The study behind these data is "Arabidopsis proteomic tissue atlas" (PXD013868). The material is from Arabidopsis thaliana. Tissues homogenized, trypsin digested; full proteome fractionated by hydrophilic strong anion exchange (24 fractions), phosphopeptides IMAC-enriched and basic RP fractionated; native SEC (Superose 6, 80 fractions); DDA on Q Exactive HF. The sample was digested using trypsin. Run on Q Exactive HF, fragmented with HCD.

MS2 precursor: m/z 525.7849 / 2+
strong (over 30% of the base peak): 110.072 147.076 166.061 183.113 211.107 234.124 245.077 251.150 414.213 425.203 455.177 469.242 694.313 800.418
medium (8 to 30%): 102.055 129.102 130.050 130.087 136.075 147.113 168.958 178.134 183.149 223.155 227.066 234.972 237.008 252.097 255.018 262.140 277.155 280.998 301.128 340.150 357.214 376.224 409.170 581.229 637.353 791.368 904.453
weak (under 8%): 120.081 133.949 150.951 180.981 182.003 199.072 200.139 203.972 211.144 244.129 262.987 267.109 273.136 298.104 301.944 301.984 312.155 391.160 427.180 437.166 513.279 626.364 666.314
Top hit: LHYIVYDK
Certainty: 99%
Modified residues: none; Error: +0.6 ppm; Intensity explained: 41%; Cleavages seen: 6 of 7; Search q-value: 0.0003; Measured neutral mass: 1049.555 Da
Fragment annotation:
- y1+, 147.11
- y2+, 262.14
- y3+, 425.20
- y5+, 637.35
- y6+, 800.42
- y7++, 469.24
- b2+, 251.15
- b3+, 414.21
- b5+, 626.36
- b7+, 904.45
- y1-H2O+, 129.10
- y1-NH3+, 130.09
- y2-H2O+, 244.13
- a2+, 223.16
- internal YIV, 376.22
- internal HYIV, 513.28
- immonium H, 110.07
- immonium Y, 136.08
Probable co-eluting peptide: HEAENLPIQ, 2+, precursor 525.77. Ions: y1+ 147.08, b2+ 267.11, y3+ 357.21, b5+ 581.23, b6+ 694.31, b7+ 791.37